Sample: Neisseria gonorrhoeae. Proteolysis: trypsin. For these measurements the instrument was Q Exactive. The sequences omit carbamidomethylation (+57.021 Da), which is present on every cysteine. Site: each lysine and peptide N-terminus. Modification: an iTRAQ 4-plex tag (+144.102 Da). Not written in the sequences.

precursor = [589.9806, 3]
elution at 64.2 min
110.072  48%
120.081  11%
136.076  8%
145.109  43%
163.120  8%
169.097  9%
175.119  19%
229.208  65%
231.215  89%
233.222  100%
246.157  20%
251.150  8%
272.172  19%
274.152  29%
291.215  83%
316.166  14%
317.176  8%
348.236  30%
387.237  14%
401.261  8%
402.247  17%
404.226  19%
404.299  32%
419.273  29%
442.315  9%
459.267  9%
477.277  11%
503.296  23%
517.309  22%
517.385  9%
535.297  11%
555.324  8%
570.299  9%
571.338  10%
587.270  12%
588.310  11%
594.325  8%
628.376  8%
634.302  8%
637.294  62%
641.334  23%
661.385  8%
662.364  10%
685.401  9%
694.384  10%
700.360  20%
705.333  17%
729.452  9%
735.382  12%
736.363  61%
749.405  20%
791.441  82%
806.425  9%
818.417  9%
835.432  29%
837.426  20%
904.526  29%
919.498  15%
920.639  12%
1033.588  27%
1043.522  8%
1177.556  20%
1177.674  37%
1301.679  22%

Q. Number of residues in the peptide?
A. The peptide has 14 residues.

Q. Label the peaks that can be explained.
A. 291.22: y1, 419.27: y2, 662.36: y5, 246.16: b1, 637.29: b4, 736.36: b5, 835.43: b6, 401.26: y2-H2O, 402.25: y2-NH3, 120.08: imm. F, 145.11: intact tag

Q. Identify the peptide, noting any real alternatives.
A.
1) TEFDVVLASAGDQK (90%)

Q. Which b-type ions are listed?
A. b1, b4, b5 and b6.